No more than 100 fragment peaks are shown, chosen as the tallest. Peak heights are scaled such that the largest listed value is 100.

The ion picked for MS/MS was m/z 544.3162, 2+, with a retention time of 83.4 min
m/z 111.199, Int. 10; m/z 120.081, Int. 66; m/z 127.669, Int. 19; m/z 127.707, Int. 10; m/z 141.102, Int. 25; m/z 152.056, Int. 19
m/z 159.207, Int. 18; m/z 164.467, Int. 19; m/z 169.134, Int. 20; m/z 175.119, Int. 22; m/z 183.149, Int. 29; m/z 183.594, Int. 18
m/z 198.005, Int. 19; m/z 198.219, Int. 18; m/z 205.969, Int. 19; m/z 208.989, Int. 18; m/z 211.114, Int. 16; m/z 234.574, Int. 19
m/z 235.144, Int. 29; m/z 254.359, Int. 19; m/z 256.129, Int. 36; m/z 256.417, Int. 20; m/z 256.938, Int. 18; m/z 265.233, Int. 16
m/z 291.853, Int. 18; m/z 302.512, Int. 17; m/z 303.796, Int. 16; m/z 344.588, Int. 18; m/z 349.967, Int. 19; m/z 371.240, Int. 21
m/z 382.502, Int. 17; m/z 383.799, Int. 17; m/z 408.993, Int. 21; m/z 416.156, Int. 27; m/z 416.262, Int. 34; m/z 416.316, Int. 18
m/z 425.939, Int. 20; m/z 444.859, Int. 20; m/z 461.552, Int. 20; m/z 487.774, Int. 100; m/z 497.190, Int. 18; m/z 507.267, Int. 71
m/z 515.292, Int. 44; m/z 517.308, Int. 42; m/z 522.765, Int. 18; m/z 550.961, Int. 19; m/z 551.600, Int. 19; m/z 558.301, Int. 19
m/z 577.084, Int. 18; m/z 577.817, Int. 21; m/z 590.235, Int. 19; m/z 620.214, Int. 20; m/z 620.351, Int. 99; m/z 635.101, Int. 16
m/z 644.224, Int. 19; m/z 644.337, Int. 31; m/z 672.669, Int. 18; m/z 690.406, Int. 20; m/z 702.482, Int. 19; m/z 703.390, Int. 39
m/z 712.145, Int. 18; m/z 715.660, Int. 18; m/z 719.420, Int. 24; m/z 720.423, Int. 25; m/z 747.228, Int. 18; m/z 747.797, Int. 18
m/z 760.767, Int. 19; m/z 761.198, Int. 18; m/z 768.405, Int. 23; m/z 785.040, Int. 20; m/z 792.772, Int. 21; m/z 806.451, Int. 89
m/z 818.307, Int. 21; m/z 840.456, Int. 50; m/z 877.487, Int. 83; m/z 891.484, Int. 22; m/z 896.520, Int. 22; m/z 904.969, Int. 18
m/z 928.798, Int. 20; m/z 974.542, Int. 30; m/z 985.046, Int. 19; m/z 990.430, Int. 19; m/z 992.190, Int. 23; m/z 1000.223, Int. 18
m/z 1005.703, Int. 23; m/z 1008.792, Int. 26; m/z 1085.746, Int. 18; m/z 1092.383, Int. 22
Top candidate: LPASVLGAGFR
Confidence: 0.99
Elemental formula: C50H82N14O13 | Theoretical neutral mass: 1086.6186 Da | Precursor error: -0.7 ppm | Protein match: Uncharacterized protein (CHLRE_03g205697v5, A0A2K3DZT4) | Position in protein: 181-191 | Organism: Chlamydomonas reinhardtii | Measured neutral mass: 1086.618 Da | Order not shown by the fragments: G7-F10
Peak assignments: 120.081 [Imm-F]; 175.119 [y1]; 183.149 [a2]; 256.129 [int PAS]; 487.774 [y10++]; 507.267 [y5]; 620.351 [y6]; 719.420 [y7]; 806.451 [y8]; 877.487 [y9]; 974.542 [y10]

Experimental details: The material is from Chlamydomonas reinhardtii. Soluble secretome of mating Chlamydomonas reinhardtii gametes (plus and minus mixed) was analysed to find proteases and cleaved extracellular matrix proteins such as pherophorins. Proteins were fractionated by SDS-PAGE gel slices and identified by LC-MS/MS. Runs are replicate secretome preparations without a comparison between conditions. Sample conditions: material: soluble secretome of mating gametes; extract: SDS-PAGE gel slice, tryptic digest. The proteins had been digested by trypsin. Analysis was carried out on Orbitrap Fusion.